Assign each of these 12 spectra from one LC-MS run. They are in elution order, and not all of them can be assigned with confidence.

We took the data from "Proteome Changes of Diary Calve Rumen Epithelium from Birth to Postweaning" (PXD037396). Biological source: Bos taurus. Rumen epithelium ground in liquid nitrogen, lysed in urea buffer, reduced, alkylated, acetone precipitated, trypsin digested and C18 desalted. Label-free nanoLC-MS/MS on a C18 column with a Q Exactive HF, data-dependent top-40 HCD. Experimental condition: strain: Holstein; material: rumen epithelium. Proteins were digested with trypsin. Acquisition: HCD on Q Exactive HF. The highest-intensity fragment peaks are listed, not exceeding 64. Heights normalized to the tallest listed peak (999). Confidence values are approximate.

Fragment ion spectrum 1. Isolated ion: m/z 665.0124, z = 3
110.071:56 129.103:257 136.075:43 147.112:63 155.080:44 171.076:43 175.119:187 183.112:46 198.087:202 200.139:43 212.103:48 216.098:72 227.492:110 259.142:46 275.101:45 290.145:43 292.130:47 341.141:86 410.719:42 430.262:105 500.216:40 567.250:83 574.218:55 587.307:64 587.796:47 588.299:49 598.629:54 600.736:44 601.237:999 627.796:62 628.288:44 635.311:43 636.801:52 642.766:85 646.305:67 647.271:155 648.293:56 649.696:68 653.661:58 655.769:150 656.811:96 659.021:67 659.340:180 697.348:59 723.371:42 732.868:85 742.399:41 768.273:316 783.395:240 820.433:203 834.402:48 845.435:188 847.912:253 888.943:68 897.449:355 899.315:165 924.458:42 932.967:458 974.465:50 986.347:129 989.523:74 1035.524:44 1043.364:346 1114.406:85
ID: no confident match

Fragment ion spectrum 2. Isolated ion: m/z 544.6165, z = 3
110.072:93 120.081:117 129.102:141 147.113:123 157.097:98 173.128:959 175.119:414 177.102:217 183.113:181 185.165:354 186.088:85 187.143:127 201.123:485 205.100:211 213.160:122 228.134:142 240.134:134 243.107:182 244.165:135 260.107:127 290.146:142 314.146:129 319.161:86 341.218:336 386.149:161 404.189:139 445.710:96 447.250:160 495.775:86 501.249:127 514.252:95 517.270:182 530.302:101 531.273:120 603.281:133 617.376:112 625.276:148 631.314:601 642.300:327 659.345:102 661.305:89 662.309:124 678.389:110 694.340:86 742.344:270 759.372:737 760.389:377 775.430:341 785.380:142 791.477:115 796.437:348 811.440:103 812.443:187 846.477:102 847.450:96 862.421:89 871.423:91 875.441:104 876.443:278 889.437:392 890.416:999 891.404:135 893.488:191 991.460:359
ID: KQPC(cam)QPPPVVC(cam)PPK (confidence 99%)
PTMs: carbamidomethylation on C4 and carbamidomethylation on C11
Molecular formula: C72H118N20O19S2
Mass error: -2.9 ppm
Bonds covered: 7 of 13
Labelled peaks: y1+ (147.113); y2+ (244.165); y3+ (341.218); y4+ (501.249); y7+ (796.437); y8+ (893.488); y8++ (447.250); y9++ (495.775); b5+ (642.300); y1-H2O+ (129.102); b2-NH3+ (240.134); b2-H2O++ (120.081); b5-NH3+ (625.276); int. QPC(cam) (386.149)

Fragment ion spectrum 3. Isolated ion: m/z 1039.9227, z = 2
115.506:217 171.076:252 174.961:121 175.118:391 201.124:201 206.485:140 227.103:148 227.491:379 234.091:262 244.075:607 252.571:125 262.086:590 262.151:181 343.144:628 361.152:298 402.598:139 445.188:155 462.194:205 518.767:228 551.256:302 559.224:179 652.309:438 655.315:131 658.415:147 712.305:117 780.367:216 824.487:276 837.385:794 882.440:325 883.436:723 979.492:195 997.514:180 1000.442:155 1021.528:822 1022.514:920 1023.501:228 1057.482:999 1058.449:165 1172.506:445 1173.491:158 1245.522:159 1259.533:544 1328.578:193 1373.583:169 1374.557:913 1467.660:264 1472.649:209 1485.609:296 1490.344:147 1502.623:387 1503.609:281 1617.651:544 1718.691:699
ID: C(cam)TVTDQN(deam)SDGYGQTGTMSR (confidence 95%); C(cam)TVTDQ(deam)NSDGYGQTGTMSR (confidence 5%)
Too few site-determining ions to place the modification firmly.
PTMs: carbamidomethylation on C1 and deamidation on N7
Molecular formula: C80H127N25O36S2
Mass error: -0.4 ppm
Bonds covered: 15 of 18
Species: Bos taurus
Labelled peaks under the best match: y1+ (175.118); y2+ (262.151); y5+ (551.256); y6+ (652.309); y7+ (780.367); y8+ (837.385); y9+ (1000.442); y10+ (1057.482); y11+ (1172.506); y12+ (1259.533); y13+ (1374.557); y14+ (1502.623); y15+ (1617.651); y16+ (1718.691); b2+ (262.086); b3+ (361.152); b4+ (462.194); y14-NH3+ (1485.609); b2-H2O+ (244.075); b3-H2O+ (343.144); b5-H2O+ (559.224); a2+ (234.091); int. TV (201.124)

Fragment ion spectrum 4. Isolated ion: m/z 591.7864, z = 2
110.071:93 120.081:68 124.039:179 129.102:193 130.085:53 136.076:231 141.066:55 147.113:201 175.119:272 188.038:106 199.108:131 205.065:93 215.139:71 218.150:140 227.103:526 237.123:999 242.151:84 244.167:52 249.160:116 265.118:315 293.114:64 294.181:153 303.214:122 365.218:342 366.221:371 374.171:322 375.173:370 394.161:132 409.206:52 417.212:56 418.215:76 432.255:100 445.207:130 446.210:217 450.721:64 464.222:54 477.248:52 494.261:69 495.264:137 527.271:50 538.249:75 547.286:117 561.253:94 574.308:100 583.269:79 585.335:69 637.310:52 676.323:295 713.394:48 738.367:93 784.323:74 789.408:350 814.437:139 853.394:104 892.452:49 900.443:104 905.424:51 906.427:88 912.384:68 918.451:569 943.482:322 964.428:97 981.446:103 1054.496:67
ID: TYEIEDEKR (confidence 99%)
PTMs: none
Molecular formula: C50H79N13O20
Mass error: +1.5 ppm
Bonds covered: 7 of 8
Species: Bos taurus
Labelled peaks: y1+ (175.119); y2+ (303.214); y3+ (432.255); y4+ (547.286); y5+ (676.323); y6+ (789.408); y7+ (918.451); b2+ (265.118); b3+ (394.161); y7-H2O+ (900.443); y7-H2O++ (450.721); a2+ (237.123); precursor-NH3++ (583.269); imm. Y (136.076)

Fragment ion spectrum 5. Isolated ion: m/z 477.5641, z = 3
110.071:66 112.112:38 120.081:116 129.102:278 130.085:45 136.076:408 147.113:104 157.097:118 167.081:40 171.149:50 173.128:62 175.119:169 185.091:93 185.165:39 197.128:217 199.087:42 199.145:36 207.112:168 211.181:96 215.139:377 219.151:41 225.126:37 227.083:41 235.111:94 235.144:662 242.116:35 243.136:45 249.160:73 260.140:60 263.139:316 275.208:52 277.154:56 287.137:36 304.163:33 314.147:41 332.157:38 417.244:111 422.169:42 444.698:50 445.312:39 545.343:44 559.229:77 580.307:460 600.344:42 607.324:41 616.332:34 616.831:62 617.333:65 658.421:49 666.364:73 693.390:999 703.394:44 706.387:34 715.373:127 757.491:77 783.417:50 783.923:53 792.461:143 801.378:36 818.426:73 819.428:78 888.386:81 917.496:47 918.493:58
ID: GT(-h2o)FAALSELHC(cam)DK (confidence 35%); anything else (confidence 65%)
Labelled peaks: y1+ (147.113); y3+ (422.169); y4+ (559.229); y7+ (888.386); y7++ (444.698); y1-H2O+ (129.102); y1-NH3+ (130.085); a3+ (260.140); imm. H (110.071); imm. F (120.081)

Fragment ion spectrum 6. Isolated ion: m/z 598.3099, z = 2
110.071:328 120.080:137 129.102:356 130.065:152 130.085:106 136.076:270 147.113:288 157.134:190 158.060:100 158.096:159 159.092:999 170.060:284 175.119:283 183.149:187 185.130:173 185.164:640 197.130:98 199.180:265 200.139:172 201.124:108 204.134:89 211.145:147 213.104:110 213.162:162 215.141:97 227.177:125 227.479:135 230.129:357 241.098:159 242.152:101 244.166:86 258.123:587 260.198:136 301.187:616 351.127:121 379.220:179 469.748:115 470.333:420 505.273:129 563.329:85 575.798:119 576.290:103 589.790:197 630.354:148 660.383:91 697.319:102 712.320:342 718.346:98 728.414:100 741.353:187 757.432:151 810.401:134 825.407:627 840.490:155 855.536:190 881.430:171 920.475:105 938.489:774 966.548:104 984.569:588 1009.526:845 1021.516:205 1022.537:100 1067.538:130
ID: WALLQEQGTK plus a sodium ion in place of a proton (+21.982 Da), site not determined (confidence 90%)
Species: Bos taurus
Labelled peaks: y1+ (147.113); y6+ (712.320); y7+ (825.407); y8+ (938.489); y8++ (469.748); y9+ (1009.526); b2+ (258.123); y1-H2O+ (129.102); y1-NH3+ (130.085); y8-H2O+ (920.475); a2+ (230.129); precursor-NH3++ (589.790); imm. W (159.092)

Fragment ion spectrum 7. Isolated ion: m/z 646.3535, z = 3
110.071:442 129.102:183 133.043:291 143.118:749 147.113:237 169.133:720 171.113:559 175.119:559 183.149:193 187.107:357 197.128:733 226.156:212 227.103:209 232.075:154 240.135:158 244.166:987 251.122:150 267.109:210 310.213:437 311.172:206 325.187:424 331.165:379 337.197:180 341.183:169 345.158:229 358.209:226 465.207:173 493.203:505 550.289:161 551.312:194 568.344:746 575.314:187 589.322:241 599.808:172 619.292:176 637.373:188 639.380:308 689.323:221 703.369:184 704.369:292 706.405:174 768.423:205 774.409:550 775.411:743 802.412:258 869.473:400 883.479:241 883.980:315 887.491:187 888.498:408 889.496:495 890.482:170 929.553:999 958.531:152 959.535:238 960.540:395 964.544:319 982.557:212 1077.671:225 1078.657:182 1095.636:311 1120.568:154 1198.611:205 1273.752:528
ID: none found

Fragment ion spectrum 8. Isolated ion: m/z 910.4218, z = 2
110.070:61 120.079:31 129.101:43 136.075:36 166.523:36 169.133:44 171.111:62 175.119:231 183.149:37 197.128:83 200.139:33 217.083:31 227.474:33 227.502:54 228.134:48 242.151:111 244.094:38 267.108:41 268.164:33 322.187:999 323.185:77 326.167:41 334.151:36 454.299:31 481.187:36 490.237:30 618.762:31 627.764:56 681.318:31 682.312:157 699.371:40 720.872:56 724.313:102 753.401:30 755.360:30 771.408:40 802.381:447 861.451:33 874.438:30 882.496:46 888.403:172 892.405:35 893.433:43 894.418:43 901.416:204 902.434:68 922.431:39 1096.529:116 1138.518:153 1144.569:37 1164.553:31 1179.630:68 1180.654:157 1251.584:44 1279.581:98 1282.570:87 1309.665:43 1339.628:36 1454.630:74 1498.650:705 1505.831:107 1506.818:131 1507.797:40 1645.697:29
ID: TDLEKDIVSDTSGDFR plus a sodium ion in place of a proton (+21.982 Da), site not determined (confidence 40%); anything else (confidence 60%)
Labelled peaks: y1+ (175.119); y2+ (322.187); y6+ (682.312); y10+ (1096.529); y12+ (1339.628); y14++ (802.381); b2+ (217.083); b4+ (481.187); b6+ (724.313); b10+ (1138.518); b14+ (1498.650); b15+ (1645.697); precursor-H2O++ (901.416); imm. F (120.079)

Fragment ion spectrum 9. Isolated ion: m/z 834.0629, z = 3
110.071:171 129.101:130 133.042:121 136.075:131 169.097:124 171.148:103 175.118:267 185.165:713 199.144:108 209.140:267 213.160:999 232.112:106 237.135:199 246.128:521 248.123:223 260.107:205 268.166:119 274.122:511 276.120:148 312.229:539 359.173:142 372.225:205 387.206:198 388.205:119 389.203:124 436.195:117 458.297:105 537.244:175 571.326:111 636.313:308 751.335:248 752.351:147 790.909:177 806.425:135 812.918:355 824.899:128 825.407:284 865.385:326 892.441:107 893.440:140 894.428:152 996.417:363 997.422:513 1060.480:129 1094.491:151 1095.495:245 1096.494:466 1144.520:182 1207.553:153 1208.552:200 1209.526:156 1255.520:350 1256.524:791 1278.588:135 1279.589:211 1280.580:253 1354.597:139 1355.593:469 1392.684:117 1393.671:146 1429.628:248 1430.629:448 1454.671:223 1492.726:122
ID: no reliable match

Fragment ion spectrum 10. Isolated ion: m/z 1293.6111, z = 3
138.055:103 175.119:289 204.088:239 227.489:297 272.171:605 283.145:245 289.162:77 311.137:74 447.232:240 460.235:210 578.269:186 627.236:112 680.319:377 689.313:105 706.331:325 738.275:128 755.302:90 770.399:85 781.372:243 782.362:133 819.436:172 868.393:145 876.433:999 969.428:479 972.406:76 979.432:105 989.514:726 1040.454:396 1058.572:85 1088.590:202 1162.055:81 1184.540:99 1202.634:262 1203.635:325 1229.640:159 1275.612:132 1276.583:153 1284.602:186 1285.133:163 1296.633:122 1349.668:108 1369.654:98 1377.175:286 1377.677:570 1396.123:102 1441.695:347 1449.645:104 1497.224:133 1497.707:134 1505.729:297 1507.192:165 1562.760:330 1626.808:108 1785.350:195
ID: YFSDNQLQEGKN(deam)VIGLQMGTNRGASQAGMTGYGMPR via the M+1 peak (confidence 40%); YFSDNQLQEGKNVIGLQMGTN(deam)RGASQAGMTGYGMPR via the M+1 peak (confidence 30%); YFSDNQLQEGKNVIGLQMGTNRGASQ(deam)AGMTGYGMPR via the M+1 peak (confidence 10%); YFSDNQLQEGKNVIGLQ(deam)MGTNRGASQAGMTGYGMPR via the M+1 peak (confidence 10%)
Species: Bos taurus
Labelled peaks under the best match: y1+ (175.119); y2+ (272.171); y4+ (460.235); y6+ (680.319); y7+ (781.372); y9+ (969.428); y10+ (1040.454); y25++ (1284.602); y27++ (1377.175); y28++ (1441.695); y29++ (1505.729); b2+ (311.137); b5+ (627.236); b6+ (755.302); b7+ (868.393); y25-H2O++ (1275.612); y29-NH3++ (1497.224); b6-NH3+ (738.275); b8-NH3+ (979.432); a2+ (283.145); y27++ M+1 (1377.677)

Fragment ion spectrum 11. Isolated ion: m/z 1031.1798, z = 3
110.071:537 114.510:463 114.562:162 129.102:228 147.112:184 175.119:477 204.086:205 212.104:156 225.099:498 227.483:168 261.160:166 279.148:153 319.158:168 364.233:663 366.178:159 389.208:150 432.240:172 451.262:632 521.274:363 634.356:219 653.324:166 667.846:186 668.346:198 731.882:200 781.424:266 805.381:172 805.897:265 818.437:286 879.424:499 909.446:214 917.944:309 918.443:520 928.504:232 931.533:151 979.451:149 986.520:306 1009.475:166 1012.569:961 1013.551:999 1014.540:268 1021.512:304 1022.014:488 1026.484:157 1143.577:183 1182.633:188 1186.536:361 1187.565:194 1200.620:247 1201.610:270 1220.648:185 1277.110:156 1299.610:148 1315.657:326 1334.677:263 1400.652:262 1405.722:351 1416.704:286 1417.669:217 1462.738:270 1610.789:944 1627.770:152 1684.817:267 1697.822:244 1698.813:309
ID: LKHEGPGVLSMANAGPNTN(deam)GSQFFIC(cam)TIK via the M+2 peak (confidence 70%); LKHEGPGVLSMANAGPN(deam)TNGSQFFIC(cam)TIK via the M+2 peak (confidence 20%)
Species: Bos taurus
Labelled peaks under the best match: y1+ (147.112); y4+ (521.274); y5+ (634.356); y6+ (781.424); y7+ (928.504); y9+ (1143.577); y10+ (1200.620); y11+ (1315.657); y12+ (1416.704); y14+ (1627.770); y15+ (1684.817); b8+ (818.437); b9+ (931.533); b12+ (1220.648); b13+ (1334.677); b13++ (667.846); b14+ (1405.722); b15+ (1462.738); b15++ (731.882); y1-H2O+ (129.102); y14-H2O++ (805.381); b18-NH3++ (879.424); int. GPG (212.104); imm. H (110.071); b13++ M+1 (668.346)

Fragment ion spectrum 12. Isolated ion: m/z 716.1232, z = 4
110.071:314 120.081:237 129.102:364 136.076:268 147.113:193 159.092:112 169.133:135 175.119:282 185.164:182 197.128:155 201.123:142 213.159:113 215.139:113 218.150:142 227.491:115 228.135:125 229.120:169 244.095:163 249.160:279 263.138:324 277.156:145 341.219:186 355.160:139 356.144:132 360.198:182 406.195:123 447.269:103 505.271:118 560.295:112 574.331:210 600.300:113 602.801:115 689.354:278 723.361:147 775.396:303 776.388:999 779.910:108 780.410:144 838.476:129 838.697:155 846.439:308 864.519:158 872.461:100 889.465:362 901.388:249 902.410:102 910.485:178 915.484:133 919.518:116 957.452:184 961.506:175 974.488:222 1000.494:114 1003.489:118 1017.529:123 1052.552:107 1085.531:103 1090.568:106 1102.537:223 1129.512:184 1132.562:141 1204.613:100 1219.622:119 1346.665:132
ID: PVIHIDQTGENVLVETLNHELYEAK (confidence 90%)
PTMs: none
Molecular formula: C127H201N33O42
Mass error: +1.0 ppm
Bonds covered: 11 of 24
Species: Bos taurus
Labelled peaks: y1+ (147.113); y2+ (218.150); y8+ (1003.489); y11+ (1346.665); y12++ (723.361); y13++ (779.910); b2+ (197.128); b4+ (447.269); b9+ (961.506); b10+ (1090.568); b11+ (1204.613); b11++ (602.801); y1-H2O+ (129.102); y2-NH3+ (201.123); y10-H2O++ (600.300); y19-NH3++ (1085.531); a2+ (169.133); int. ELY (406.195); imm. H (110.071); imm. Y (136.076); y13++ M+1 (780.410)